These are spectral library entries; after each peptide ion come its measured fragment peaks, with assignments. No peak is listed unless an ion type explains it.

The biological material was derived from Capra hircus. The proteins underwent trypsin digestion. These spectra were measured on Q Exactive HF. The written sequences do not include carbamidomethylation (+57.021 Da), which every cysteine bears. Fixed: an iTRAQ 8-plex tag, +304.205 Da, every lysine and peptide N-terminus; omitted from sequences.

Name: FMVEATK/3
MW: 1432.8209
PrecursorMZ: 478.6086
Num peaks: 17
102.055 33 E immonium
104.053 30 M immonium
173.092 7 internal-AT
201.124 5 internal-VE-CO
229.118 7 internal-VE
305.209 17 intact tag
424.283 17 a1+
451.318 35 y1+
452.277 100 b1+
552.362 18 y2+
555.323 19 a2+
583.318 62 b2+
623.401 10 y3+
654.393 7 a3+
682.386 19 b3+
752.445 6 y4+
811.430 11 b4+
How sure: highly likely

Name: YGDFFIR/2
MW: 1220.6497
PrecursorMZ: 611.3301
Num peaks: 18
112.087 13 R-NH3 immonium
136.076 12 Y immonium
158.092 17 y1-NH3+
175.119 84 y1+
267.149 12 internal-FF-CO
271.177 21 y2-NH3+
288.205 9 y2+
295.145 10 internal-FF
320.125 12 internal-GDF
418.246 10 y3-NH3+
435.275 15 y3+
467.193 11 internal-GDFF
468.274 14 b1+
582.341 100 y4+
640.321 55 b3+
754.384 22 y6+
759.396 11 a4+
787.384 24 b4+
How sure: almost certain

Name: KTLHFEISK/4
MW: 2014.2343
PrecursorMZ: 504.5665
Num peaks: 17
102.055 4 E immonium
110.071 100 H immonium
249.124 6 internal-FE-CO
277.119 5 internal-FE
305.210 8 intact tag
363.571 13 b4+++
369.259 16 b1++
410.777 14 b2-H2O++
419.783 30 b2++
451.316 12 y1+
455.609 3 b6+++
467.319 8 b3-H2O++
476.325 52 b3++
538.349 17 y2+
544.855 13 b4++
651.431 7 y3+
780.477 3 y4+
How sure: almost certain

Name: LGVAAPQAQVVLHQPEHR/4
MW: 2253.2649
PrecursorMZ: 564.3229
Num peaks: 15
101.071 26 Q immonium
110.072 65 H immonium
175.119 39 y1+
312.180 23 y2+
418.293 47 b1+
427.228 17 internal-QAQV
475.316 100 b2+
538.275 41 y4+
546.388 36 a3+
574.383 79 b3+
645.423 47 b4+
666.339 16 y5+
803.395 35 y6+
916.479 21 y7+
1015.555 43 y8+
How sure: almost certain